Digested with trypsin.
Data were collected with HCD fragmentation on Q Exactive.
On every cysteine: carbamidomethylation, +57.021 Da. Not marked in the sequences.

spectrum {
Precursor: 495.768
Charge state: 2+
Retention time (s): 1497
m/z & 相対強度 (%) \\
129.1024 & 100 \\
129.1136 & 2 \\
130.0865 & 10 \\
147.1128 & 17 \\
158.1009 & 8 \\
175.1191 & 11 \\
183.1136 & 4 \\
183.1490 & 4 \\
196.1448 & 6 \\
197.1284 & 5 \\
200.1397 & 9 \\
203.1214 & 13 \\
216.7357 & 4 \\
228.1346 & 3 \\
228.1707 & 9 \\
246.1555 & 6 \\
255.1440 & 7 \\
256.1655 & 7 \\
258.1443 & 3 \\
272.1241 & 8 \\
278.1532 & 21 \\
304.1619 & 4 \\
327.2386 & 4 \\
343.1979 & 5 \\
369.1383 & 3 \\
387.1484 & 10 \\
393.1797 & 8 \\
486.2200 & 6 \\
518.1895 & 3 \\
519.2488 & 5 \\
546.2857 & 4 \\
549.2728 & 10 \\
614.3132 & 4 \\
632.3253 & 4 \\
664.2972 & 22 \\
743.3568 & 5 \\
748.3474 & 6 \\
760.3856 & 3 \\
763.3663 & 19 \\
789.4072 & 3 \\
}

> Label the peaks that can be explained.
* 129.1024 = y1-H2O
* 130.0865 = y1-NH3
* 147.1128 = y1
* 228.1707 = b2
* 272.1241 = VN[+0.9840]G internal
* 278.1532 = y2
* 327.2386 = b3
* 343.1979 = KVN[+0.9840] internal
* 387.1484 = N[+0.9840]GVD internal
* 393.1797 = y3
* 549.2728 = y5
* 664.2972 = y6
* 763.3663 = y7

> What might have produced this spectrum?
VKVN[+0.9840]GVDMK
P(correct): 99%
Alternative assignments: none found

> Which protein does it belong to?
Mucin-2 (Fcgbpl1, E9PVG8), residues 911 to 919.

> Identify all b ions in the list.
b2 and b3.

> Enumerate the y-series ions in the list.
y1, y2, y3, y5, y6 and y7.

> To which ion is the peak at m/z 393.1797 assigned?
The peak at m/z 393.1797 is the ion y3, which here means the last 3 residues (DMK), charge 1+.